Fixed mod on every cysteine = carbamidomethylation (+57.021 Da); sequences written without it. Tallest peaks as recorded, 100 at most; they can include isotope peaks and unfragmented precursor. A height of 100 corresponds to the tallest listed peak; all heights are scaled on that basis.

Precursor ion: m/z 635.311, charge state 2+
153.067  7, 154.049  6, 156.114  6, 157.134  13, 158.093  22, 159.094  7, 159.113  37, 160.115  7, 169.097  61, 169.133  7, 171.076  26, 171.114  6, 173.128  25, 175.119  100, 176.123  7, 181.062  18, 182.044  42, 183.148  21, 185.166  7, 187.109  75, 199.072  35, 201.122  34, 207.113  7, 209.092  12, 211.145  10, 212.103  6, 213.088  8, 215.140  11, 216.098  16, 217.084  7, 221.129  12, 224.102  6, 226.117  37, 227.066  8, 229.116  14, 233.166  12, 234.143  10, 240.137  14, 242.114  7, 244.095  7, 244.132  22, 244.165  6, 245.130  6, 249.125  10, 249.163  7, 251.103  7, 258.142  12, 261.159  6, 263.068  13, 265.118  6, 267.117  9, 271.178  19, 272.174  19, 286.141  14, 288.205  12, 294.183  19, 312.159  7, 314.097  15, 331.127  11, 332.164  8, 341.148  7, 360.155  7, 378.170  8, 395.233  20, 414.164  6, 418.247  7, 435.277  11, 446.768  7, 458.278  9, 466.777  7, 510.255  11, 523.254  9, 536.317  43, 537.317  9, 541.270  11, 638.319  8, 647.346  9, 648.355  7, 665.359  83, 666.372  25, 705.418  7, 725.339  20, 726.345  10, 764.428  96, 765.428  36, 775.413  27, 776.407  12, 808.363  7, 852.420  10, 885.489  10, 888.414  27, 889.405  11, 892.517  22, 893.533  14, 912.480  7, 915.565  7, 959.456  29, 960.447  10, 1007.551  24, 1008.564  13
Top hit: DM[Oxidation]DKVETFLR
ID confidence: 0.99
Runners-up: none found
Mods: oxidation on M2
Calculated monoisotopic mass: 1268.6071 Da
Explained intensity: 34%
Bond coverage: 8 of 9
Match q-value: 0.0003
Measured neutral mass: 1268.607 Da
Order taken from the database: D1-M2
Fragment annotation: 175.119 -> y1, 764.428 -> y6, 665.359 -> y5, 536.317 -> y4, 765.428 -> y6 isotope, 199.072 -> b2-CH4SO, 1007.551 -> y8, 158.093 -> y1-NH3, 892.517 -> y7, 271.178 -> y2-NH3, 314.097 -> b3-CH4SO, 263.068 -> b2, 288.205 -> y2, 435.277 -> y3, 647.346 -> y5-H2O, 537.317 -> y4 isotope, 418.247 -> y3-NH3, 176.123 -> y1 isotope, 648.355 -> y5-H2O isotope, 446.768 -> y7++

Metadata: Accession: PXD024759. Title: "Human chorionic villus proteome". The sample under study is from Homo sapiens. Sample conditions: material: chorionic villus. Digestion: trypsin. Mass spectrometer: Q Exactive.